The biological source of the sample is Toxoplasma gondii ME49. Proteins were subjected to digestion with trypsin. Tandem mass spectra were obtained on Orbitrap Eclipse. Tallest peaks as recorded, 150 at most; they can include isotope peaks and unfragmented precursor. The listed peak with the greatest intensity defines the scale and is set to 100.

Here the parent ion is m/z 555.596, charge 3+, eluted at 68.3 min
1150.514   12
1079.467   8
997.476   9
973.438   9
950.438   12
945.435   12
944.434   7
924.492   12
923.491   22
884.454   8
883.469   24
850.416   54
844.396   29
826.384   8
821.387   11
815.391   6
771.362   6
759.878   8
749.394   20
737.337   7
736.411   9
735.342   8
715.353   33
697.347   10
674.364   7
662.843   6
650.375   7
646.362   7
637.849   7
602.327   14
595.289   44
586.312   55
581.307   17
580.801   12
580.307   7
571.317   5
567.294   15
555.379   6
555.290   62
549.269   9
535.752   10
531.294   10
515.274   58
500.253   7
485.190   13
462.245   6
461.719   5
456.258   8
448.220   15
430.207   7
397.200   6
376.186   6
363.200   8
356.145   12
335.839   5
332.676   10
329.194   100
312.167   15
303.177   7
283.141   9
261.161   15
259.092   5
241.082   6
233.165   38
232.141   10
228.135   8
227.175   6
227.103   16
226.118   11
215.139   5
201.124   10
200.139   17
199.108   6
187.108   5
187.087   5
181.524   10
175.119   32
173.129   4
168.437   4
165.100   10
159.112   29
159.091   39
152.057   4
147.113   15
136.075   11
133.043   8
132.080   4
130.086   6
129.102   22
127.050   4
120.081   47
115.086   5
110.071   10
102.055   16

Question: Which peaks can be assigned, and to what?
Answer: y1 = 175.119, y2 = 232.141, y3 = 329.194, y3^2 = 165.100, y4 = 515.274, y5 = 586.312, y6 = 715.353, y7 = 844.396, y8 = 973.438, y9^2 = 535.752, b4 = 448.220, b5 = 595.289, b7 = 821.387, b8 = 950.438, b9 = 1079.467, b10 = 1150.514, y3-NH3 = 312.167, y6-H2O = 697.347, y7-H2O = 826.384, b3-H2O = 283.141, b4-H2O = 430.207, a5 = 567.294, int PE-CO = 199.108, int PE = 227.103, int EE-H2O = 241.082, int EE = 259.092, int PEE = 356.145, int PEEE = 485.190, imm. E = 102.055, imm. F = 120.081, imm. W = 159.091

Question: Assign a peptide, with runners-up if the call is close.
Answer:
1) GDKFFPEEEAWPGR	99%

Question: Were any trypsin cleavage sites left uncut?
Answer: Total missed: 1 (after K3).

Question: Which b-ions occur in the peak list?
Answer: b4, b5, b7, b8, b9 and b10.

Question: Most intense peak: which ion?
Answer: m/z 329.194 is labelled y3, which refers to the last 3 residues (PGR), charge 1+.

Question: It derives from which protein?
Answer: Uncharacterized protein (TGME49_275990, S8GTN7), residues 584 to 597.